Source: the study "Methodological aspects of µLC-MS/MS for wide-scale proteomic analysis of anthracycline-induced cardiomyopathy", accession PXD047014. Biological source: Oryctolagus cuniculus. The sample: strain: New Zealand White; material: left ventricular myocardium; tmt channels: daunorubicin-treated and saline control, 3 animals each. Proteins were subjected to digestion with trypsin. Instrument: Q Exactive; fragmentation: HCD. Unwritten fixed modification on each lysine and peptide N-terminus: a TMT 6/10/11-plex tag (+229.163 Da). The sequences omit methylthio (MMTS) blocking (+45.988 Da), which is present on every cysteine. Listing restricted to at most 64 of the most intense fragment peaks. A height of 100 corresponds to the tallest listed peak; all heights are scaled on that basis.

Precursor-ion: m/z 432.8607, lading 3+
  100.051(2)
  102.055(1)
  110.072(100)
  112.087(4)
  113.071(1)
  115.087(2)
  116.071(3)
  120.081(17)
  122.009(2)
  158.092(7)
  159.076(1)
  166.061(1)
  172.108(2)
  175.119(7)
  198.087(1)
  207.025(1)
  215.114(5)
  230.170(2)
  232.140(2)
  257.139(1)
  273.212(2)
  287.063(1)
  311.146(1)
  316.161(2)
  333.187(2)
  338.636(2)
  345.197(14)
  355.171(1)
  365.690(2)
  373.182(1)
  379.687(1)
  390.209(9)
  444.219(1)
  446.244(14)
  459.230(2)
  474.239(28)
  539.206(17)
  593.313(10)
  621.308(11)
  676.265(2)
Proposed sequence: DEFHCGTGR, probability 99%
Formula: C50[13C]4H82N15[15N]O17S2 | Calculated monoisotopic mass: 1295.5590 Da | Error: +1.0 ppm | Matched intensity: 91% | Bonds covered: 8 of 8 | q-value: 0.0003 | Organism: Oryctolagus cuniculus | Order not fixed by the main ion series: none
Marked peaks:
- immonium E, 102.06
- immonium H, 110.07
- immonium R-NH3, 112.09
- immonium F, 120.08
- y1-NH3, 158.09
- internal GT, 159.08
- y1, 175.12
- internal CG, 207.03
- y2-NH3, 215.11
- intact tag, 230.17
- y2, 232.14
- internal HC, 287.06
- y3-NH3, 316.16
- y3, 333.19
- y6++, 338.64
- b1, 345.20
- y4-NH3, 373.18
- b4++, 379.69
- y4, 390.21
- a2, 446.24
- b2, 474.24
- y5, 539.21
- a3, 593.31
- b3, 621.31
- y6, 676.27